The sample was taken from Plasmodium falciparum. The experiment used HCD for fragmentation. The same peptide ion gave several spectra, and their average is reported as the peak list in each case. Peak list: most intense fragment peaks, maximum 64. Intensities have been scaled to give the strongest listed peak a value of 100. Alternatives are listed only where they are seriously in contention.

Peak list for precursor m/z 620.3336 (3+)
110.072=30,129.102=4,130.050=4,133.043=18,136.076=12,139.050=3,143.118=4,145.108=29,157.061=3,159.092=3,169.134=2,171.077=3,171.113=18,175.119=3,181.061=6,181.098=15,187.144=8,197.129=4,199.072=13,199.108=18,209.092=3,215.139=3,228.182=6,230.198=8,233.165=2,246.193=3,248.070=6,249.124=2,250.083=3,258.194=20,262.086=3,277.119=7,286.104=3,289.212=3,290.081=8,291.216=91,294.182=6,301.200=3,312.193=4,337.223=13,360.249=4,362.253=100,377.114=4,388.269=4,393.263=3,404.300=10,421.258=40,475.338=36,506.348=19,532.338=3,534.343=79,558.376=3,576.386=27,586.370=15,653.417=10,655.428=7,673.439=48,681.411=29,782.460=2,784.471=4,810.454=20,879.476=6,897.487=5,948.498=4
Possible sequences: {"[iTRAQ4plex]-LYLFESC[Carbamidomethyl]EPTIAK[iTRAQ4plex]": 0.99}
Elemental formula: C80[13C]6H135N17[15N]2O24S
Explained intensity: 83%
Bonds covered: 11 of 12
Explained peaks:
C(cam) immonium	133.043
Y immonium	136.076
cleaved tag	145.108
internal PT-CO	171.113
internal PT-H2O	181.098
internal TI-CO	187.144
internal TI-H2O	197.129
internal PT	199.108
internal TI	215.139
a1	230.198
internal SC[Carbamidomethyl]	248.070
internal FE-CO	249.124
b1	258.194
internal C[Carbamidomethyl]E-CO	262.086
internal FE	277.119
internal C[Carbamidomethyl]E	290.081
y1	291.216
internal PTI-H2O	294.182
internal PTI	312.193
y5(2+)	337.223
y2	362.253
internal ESC[Carbamidomethyl]	377.114
a2	393.263
b2	421.258
y3	475.338
a3	506.348
b3	534.343
y4-H2O	558.376
y4	576.386
a4	653.417
y5-H2O	655.428
y5	673.439
b4	681.411
a5	782.460
y6-H2O	784.471
b5	810.454
b6-H2O	879.476
b6	897.487